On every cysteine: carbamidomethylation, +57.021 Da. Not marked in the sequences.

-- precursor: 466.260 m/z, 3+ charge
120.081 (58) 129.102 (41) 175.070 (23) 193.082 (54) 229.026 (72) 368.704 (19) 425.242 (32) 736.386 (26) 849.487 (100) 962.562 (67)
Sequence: KHLIEDLIIESS
Estimated confidence: 90%
Explained intensity: 65% | Protein: Dematin (DMTN, Q08495) | Protein's organism: Homo sapiens | Precursor neutral mass: 1395.758 Da | Order not fixed by the main ion series: K1-D6, I9-E10
Identified fragments: y2-18 = 175.070 | y2 = 193.082 | b6(2+) = 368.704 | b7(2+) = 425.242 | b6 = 736.386 | b7 = 849.487 | b8 = 962.562

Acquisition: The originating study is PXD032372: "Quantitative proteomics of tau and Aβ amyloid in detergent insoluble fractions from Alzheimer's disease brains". This sample is of Homo sapiens origin. Proteolysis: Lys-N. MS instrument: Orbitrap Eclipse | fragmentation: HCD.